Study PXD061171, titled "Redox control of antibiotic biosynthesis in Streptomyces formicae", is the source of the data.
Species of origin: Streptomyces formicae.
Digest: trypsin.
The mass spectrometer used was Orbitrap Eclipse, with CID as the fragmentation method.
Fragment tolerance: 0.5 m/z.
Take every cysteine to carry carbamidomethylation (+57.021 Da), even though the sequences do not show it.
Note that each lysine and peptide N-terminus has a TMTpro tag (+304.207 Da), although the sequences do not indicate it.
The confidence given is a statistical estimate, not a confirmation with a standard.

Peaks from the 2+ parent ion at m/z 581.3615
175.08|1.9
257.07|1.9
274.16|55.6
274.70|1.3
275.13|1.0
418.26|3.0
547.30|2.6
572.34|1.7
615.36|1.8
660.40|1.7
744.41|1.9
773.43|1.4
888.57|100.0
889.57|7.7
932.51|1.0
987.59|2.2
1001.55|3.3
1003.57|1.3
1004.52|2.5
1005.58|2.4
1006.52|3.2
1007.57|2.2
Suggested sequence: IEIIDVR
Confidence: 65%
Other possibilities: LELIDVR 30%
The sequence fits with Ile and with Leu.
Interpreted peaks for the leading candidate: 175.08 is y1; 274.16 is y2; 418.26 is b1; 547.30 is b2; 660.40 is b3; 888.57 is b5; 987.59 is b6; 889.57 is b5 isotope